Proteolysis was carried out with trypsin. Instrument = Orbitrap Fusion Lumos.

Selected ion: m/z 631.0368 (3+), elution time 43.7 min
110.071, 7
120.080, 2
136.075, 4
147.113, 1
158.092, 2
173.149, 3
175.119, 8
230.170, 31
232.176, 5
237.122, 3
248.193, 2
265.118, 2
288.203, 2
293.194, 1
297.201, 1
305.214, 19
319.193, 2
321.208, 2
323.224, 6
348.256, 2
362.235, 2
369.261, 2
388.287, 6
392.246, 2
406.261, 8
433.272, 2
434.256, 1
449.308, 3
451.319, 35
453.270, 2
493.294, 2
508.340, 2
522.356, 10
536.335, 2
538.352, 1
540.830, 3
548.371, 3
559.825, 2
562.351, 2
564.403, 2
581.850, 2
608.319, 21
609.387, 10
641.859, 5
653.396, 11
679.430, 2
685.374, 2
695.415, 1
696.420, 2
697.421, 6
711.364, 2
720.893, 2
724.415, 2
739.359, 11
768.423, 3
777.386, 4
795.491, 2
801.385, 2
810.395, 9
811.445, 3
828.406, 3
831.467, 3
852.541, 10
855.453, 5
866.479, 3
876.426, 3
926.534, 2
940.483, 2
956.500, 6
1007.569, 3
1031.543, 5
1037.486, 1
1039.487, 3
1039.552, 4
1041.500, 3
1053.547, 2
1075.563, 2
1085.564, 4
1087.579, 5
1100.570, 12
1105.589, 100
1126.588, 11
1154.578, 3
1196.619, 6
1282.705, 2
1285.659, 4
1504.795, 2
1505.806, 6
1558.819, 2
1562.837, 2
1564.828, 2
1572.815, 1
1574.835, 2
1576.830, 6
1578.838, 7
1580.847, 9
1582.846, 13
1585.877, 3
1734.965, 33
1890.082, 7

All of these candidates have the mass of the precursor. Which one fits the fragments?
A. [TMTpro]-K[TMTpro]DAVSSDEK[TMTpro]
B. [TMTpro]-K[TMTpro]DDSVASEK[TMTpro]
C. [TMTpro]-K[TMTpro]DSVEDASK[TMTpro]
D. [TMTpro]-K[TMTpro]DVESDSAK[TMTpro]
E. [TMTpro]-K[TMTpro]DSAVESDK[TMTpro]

Option D. Number of matched b and y ions: 6 for A, 6 for B, 11 for C, 15 for D and 6 for E.

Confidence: confident
Peaks accounted for:
305.21,intact tag
369.26,b1²⁺
451.32,y1
522.36,y2
540.83,b4²⁺
609.39,y3
641.86,b6²⁺
685.37,b7²⁺
720.89,b8²⁺
724.42,y4
811.45,y5
852.54,b2
940.48,y6
1039.55,y7
1154.58,y8
1282.71,b6